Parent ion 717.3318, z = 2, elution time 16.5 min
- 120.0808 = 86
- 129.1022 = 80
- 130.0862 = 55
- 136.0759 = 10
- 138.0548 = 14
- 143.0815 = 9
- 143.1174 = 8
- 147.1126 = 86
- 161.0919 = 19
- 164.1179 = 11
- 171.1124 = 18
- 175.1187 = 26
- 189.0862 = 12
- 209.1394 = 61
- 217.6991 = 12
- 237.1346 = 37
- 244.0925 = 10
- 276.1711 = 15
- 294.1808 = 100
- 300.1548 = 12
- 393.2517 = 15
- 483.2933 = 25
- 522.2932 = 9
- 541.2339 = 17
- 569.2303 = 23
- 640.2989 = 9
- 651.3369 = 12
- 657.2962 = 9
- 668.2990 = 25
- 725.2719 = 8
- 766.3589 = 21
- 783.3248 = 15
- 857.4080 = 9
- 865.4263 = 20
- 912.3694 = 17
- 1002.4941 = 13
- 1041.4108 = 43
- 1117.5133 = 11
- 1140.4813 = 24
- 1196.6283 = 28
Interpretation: TSQDHVDEEVFK, probability 99%
Calculated monoisotopic mass: 1432.6470 Da
Precursor mass error: +1.4 ppm
Bond coverage: 10 of 11
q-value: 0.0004
Protein's organism: Mus musculus
Explained peaks: 294.18 [y_2]; 147.11 [y_1]; 120.08 [imm. F]; 129.10 [y_1-H2O]; 209.14 [internal-HV-CO]; 130.09 [y_1-NH3]; 1041.41 [b_9]; 237.13 [internal-HV]; 668.30 [b_6]; 1140.48 [b_10]; 569.23 [b_5]; 766.36 [y_6]; 865.43 [y_7]; 161.09 [a_2]; 541.23 [a_5]; 912.37 [b_8]; 276.17 [y_2-H2O]; 393.25 [y_3]; 783.32 [b_7]; 1002.49 [y_8]; 189.09 [b_2]; 651.34 [y_5]; 1117.51 [y_9]; 244.09 [internal-QD]; 522.29 [y_4]

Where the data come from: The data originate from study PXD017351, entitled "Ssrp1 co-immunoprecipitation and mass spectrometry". The sample comes from Mus musculus. Experimental condition: strain: E14 embryonic stem cells; material: cells; treatment: control: 3HA tag only (empty pCAG-3HA); extract: anti-HA immunoprecipitation. Enzyme used for proteolysis: trypsin. Tandem mass spectra were obtained on Q Exactive by means of HCD fragmentation.